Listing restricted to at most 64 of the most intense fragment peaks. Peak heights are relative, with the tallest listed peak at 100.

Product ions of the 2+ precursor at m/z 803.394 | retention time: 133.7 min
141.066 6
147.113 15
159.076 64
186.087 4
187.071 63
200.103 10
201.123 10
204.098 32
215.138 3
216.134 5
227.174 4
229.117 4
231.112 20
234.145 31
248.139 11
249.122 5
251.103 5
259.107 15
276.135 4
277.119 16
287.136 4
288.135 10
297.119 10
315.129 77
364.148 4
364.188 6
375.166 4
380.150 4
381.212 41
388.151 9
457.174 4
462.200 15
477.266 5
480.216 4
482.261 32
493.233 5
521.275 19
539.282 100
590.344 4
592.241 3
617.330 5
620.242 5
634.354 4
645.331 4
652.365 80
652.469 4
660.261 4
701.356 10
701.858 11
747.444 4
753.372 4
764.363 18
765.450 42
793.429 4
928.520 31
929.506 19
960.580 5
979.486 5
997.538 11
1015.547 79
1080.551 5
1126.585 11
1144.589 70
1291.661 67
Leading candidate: DAQFESYLLGTFSK
How sure: 99%
Runners-up: nothing close
PTMs: none
Elemental formula: C74H108N16O24
Theoretical neutral mass: 1604.7722 Da
Explained intensity: 84%
Bond coverage: 12 of 13
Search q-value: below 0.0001
Measured neutral mass: 1604.773 Da
Residues the ladder does not order: D1-A2
Peak labels:
141.066 6 ?
147.113 15 y1
159.076 64 a2
186.087 4 ?
187.071 63 b2
200.103 10 internal AQ
201.123 10 ?
204.098 32 ?
215.138 3 ?
216.134 5 y2-H2O
227.174 4 internal LL
229.117 4 ?
231.112 20 internal TF-H2O
234.145 31 y2
248.139 11 internal QF-CO
249.122 5 internal TF
251.103 5 internal SY
259.107 15 internal FE-H2O
276.135 4 internal QF
277.119 16 internal FE
287.136 4 a3
288.135 10 ?
297.119 10 b3-H2O
315.129 77 b3
364.148 4 internal FES
364.188 6 y3-NH3
375.166 4 ?
380.150 4 ?
381.212 41 y3
388.151 9 ?
457.174 4 ?
462.200 15 b4
477.266 5 ?
480.216 4 ?
482.261 32 y4
493.233 5 internal ESYL
521.275 19 y5-H2O
539.282 100 y5
590.344 4 ?
592.241 3 ?
617.330 5 ?
620.242 5 ?
634.354 4 y6-H2O
645.331 4 ?
652.365 80 y6
652.469 4 ?
660.261 4 b6-H2O
701.356 10 y12-H2O++
701.858 11 y12-H2O++ isotope
747.444 4 y7-H2O
753.372 4 ?
764.363 18 ?
765.450 42 y7
793.429 4 ?
928.520 31 y8
929.506 19 ?
960.580 5 ?
979.486 5 ?
997.538 11 y9-H2O
1015.547 79 y9
1080.551 5 ?
1126.585 11 y10-H2O
1144.589 70 y10
1291.661 67 y11

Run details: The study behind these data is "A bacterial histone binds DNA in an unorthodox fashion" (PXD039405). Conditions of this sample: organism: Bdellovibrio bacteriovorus; material: cells; extract: whole cell extract; method: Q Exactive, HCD, 120 min gradient. Digestion: trypsin. MS/MS fragmentation: HCD.